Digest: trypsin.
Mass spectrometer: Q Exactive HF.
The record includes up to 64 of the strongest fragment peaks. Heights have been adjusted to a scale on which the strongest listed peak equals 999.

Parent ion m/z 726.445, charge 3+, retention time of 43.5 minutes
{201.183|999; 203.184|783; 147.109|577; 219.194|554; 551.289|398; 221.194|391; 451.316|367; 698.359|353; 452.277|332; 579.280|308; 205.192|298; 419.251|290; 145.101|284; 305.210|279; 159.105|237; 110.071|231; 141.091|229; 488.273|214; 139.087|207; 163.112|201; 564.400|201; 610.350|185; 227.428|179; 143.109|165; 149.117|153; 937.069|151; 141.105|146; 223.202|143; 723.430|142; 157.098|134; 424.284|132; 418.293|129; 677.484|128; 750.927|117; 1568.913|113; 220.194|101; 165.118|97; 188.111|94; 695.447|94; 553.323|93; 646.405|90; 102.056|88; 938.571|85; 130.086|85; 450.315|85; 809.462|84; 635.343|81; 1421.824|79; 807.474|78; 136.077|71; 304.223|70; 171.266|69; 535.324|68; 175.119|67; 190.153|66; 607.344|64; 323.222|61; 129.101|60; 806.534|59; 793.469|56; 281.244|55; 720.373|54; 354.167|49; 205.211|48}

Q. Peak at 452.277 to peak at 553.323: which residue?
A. The residue mass of threonine (T) is 101.048, which matches the gap of 101.046.

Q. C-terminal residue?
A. K, lysine.

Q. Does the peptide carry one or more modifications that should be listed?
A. Modified: yes (an iTRAQ 8-plex tag on the N-terminus, an iTRAQ 8-plex tag on K6 and an iTRAQ 8-plex tag on K11).

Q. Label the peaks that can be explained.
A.
y1: 451.316
b1: 452.277
cleaved tag: 305.210
y2: 564.400
b3: 610.350
b4: 723.430
a1: 424.284
y3: 677.484
b8(2+): 750.927
b2: 553.323
imm E: 102.056
b9(2+): 807.474
b2-H2O: 535.324
y4: 806.534

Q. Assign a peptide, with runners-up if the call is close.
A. [iTRAQ8plex]-FTGLSK[iTRAQ8plex]EELLK[iTRAQ8plex], 0.99

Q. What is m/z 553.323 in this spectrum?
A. m/z 553.323 is identified as b2, representing the first 2 residues (FT), charge 1+.

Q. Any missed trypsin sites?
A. 1 (after K6).

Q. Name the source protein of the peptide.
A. Glycosyl hydrolase family 13 catalytic domain-containing protein (A0A8C2R2A6), residues 107 to 117; it is shared, with other genes numbering 3.